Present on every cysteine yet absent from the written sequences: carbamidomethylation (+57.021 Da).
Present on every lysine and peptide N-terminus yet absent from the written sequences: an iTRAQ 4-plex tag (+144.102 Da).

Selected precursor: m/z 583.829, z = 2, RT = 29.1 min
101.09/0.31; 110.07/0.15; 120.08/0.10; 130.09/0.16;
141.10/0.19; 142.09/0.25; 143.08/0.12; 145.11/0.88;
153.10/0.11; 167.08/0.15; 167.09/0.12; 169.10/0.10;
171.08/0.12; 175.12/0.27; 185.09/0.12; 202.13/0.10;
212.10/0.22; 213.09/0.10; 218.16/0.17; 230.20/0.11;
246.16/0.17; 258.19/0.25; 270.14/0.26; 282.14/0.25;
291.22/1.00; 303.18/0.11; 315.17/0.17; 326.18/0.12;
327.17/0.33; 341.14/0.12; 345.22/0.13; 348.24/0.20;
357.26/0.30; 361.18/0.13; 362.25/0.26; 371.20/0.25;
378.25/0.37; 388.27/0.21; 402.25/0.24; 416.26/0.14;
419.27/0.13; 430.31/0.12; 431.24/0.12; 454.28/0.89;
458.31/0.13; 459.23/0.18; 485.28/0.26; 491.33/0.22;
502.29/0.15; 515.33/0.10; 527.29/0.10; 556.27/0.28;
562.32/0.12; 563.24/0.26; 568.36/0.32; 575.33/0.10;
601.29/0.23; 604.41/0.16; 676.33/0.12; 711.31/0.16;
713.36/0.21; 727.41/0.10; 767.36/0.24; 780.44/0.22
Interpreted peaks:
291.22 y1 +K
378.25 y2 +S
491.33 y3 +I
604.41 y4 +I
246.16 b1 +T
361.18 b2 +D
563.24 b4 +SD
676.33 b5 +I
218.16 a1
145.11 whole tag
Best match: TDSDIISK
Confidence: 0.99
Other contenders: none
Modified residues: only the fixed ones
Bonds covered: 6 of 7
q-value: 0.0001
From protein: U2 small nuclear ribonucleoprotein B'' (SNRPB2, P08579)
Location: 86-93
Organism: Homo sapiens
Measured neutral mass: 1165.643 Da

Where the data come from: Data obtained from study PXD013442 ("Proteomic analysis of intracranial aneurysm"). The specimen is from Homo sapiens. The sample: material: brain vessel tissue; groups in itraq mix: control and three intracranial aneurysm subgroups (pooled). The proteins had been digested by trypsin. The mass spectrometer used was LTQ Orbitrap, with HCD as the fragmentation method.